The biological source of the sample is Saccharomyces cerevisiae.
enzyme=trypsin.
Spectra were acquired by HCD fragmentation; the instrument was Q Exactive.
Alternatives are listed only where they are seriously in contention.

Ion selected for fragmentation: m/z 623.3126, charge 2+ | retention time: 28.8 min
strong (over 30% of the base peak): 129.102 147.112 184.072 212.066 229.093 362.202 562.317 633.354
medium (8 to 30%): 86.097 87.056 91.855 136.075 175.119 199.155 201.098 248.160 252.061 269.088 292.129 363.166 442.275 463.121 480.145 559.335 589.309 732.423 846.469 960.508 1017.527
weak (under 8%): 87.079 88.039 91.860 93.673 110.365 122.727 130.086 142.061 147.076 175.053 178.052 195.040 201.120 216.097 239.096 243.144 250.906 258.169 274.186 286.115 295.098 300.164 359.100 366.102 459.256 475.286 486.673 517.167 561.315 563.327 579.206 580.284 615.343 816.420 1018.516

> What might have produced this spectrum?
NNGNNVASLNTK
Confidence in the match: 99%

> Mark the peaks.
* 147.112 = y1
* 248.160 = y2
* 362.202 = y3
* 475.286 = y4
* 562.317 = y5
* 633.354 = y6
* 732.423 = y7
* 846.469 = y8
* 960.508 = y9
* 1017.527 = y10
* 229.093 = b2
* 286.115 = b3
* 129.102 = y1-H2O
* 130.086 = y1-NH3
* 615.343 = y6-H2O
* 212.066 = b2-NH3
* 269.088 = b3-NH3
* 87.056 = a1
* 201.098 = a2
* 216.097 = internal NT
* 86.097 = imm L/I

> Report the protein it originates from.
SAGA complex/transcription factor TFIID complex subunit TAF12 (TAF12, Q03761), residues 527 to 538.

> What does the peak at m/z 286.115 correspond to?
m/z 286.115 is b3: the first 3 residues (NNG), charge 1+.

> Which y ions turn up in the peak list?
y1, y2, y3, y4, y5, y6, y7, y8, y9 and y10.

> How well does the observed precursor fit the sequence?
The mass error is -0.2 ppm, as the calculated m/z is 623.3127.